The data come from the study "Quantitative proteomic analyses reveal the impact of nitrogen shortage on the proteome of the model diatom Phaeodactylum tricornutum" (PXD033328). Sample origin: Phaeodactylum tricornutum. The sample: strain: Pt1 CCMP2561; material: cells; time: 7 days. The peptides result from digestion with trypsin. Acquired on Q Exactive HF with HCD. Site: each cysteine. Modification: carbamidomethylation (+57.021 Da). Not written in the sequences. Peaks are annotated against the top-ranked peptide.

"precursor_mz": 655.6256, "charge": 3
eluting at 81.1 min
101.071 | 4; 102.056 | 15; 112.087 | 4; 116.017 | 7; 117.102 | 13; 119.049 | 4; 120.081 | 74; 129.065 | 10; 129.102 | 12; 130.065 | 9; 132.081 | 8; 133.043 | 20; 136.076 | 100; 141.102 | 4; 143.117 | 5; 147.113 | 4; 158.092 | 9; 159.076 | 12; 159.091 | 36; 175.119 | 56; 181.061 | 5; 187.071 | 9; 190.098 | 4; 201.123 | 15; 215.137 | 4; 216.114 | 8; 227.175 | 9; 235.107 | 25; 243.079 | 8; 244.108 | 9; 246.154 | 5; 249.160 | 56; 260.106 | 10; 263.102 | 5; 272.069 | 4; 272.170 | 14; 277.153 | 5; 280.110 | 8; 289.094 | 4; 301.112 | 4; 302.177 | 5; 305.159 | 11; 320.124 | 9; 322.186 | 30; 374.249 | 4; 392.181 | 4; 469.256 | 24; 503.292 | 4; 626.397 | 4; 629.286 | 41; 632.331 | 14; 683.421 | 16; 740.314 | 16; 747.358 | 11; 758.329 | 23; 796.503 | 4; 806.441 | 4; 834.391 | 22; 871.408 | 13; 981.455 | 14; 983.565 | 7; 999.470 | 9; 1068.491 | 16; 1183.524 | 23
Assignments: {"E immonium": 102.056, "R-NH3 immonium": 112.087, "F immonium": 120.081, "Y immonium": 136.076, "y1-NH3+": 158.092, "W immonium": 159.091, "y1+": 175.119, "int GW-CO": 216.114, "int SF": 235.107, "int GW": 244.108, "y2+": 246.154, "a2+": 249.160, "int DF": 263.102, "b2+": 277.153, "int DFG": 320.124, "y3+": 374.249, "b3+": 392.181, "y4+": 503.292, "y5+": 632.331, "y6+": 747.358, "y7+": 834.391, "y8+": 981.455, "y9+": 1068.491, "y10+": 1183.524}
Peptide call: YIDFGWDSFSDEEKAR (prob. 99%)
Modified residues: none
Formula: C89H121N21O30
Monoisotopic mass: 1963.8588 Da
Precursor mass error: -2.0 ppm
Explained intensity: 56%
Cleavages seen: 12 of 15
Measured neutral mass: 1963.855 Da
Order not fixed by the main ion series: Y1-I2, F4-W6